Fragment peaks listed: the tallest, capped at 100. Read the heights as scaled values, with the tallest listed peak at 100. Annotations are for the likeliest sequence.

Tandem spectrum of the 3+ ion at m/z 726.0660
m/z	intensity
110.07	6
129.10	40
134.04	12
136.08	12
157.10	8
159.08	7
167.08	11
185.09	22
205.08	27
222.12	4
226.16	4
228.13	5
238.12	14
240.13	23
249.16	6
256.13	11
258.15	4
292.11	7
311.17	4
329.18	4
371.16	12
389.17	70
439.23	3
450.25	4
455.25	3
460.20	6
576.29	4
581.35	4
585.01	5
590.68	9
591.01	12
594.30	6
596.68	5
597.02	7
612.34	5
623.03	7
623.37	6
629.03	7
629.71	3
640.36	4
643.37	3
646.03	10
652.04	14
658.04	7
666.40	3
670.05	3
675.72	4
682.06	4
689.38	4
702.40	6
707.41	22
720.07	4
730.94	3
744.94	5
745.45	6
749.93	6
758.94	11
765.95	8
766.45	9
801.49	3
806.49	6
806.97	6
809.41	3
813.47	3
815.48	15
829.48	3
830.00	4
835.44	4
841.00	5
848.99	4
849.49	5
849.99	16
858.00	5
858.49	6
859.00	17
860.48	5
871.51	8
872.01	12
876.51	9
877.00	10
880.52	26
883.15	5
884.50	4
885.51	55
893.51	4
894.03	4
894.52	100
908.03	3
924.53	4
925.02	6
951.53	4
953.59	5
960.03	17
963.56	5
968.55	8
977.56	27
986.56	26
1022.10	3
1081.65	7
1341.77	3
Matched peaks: 134.04 y(1) +D, 205.08 y(2) +A, 292.11 y(3) +S, 389.17 y(4) +P, 460.20 y(5) +A, 860.48 y(17)++, 960.03 y(20)++ +AGA, 258.15 b(2) +EK, 329.18 b(3) +A, 594.30 b(6) +GAH, 835.44 b(8) +LQ, 702.40 b(14)++, 758.94 b(15)++ +I, 815.48 b(16)++ +I, 859.00 b(17)++ +S, 894.52 b(18)++ +A, 986.56 b(20)++ +PS, 371.16 y(4)-H2O, 240.13 b(2)-H2O, 311.17 b(3)-H2O, 185.09 b(4)-NH3++, 439.23 b(5)-H2O, 576.29 b(6)-H2O, 689.38 b(7)-H2O, 749.93 b(15)-H2O++, 806.49 b(16)-H2O++, 806.97 b(16)-NH3++, 849.99 b(17)-H2O++, 885.51 b(18)-H2O++, 977.56 b(20)-H2O++, 720.07 precursor-H2O+++, 159.08 SA internal, 238.12 SAP-H2O internal, 256.13 SAP internal, 450.25 AHLQ internal, 110.07 immonium H
Leading candidate: EKAGAHLQGGAKRVIISAPSAD (99%)
PTMs: none
Precursor error: +0.1 ppm
Explained intensity: 56%
Cleavages seen: 13 of 21
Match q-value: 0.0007
Order not fixed by the main ion series: E1-K2, G4-A5, L7-Q8, G9-V14

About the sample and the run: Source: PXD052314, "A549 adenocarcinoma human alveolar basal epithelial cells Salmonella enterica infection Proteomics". Species in the dataset: Escherichia coli and Homo sapiens. Conditions of this sample: strain: A549; material: cells. The analysis was done without digesting the sample with a protease. MS2 spectra: HCD, acquired on Orbitrap Exploris 480.